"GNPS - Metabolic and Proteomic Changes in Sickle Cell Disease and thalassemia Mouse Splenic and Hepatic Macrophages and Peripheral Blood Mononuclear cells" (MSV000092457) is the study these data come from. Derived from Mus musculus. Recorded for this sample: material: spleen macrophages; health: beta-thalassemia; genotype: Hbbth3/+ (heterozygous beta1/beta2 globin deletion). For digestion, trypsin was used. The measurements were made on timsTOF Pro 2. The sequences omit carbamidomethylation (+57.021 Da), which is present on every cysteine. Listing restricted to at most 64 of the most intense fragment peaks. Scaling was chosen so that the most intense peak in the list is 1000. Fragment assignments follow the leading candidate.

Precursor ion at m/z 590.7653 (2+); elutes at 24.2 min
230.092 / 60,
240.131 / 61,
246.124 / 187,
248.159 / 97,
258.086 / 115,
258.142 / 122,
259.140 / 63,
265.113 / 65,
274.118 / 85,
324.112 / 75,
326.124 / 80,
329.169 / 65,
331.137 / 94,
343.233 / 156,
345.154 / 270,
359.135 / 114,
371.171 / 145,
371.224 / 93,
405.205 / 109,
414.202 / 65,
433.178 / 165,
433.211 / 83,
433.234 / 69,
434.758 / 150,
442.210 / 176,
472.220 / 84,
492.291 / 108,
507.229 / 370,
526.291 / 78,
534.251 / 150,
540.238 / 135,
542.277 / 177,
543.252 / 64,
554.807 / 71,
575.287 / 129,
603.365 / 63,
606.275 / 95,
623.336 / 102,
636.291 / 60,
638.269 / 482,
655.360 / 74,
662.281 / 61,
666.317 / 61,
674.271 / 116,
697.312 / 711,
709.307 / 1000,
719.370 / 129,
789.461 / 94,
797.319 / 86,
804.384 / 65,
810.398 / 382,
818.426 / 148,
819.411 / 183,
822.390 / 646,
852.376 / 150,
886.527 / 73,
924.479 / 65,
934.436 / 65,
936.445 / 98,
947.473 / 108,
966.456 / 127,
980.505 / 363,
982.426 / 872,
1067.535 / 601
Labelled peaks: 507.229 -> y4 | 638.269 -> y5 +M | 709.307 -> y6 +A | 822.390 -> y7 +L | 982.426 -> y8 +C | 540.238 -> y9 2+ +P | 359.135 -> b3 +TPC | 472.220 -> b4 +L | 543.252 -> b5 +A | 433.178 -> y3-NH3 | 331.137 -> a3 | 371.171 -> int PCL | 442.210 -> int PCLA
Proposed peptide: TPCLAMGW(diox)GR
Chance of being right: 0.85
Elemental formula: C49H77N15O15S2; Theoretical neutral mass: 1179.5165 Da; Error: -0.4 ppm; Bond coverage: 6 of 9; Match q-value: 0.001; Neutral mass: 1179.516 Da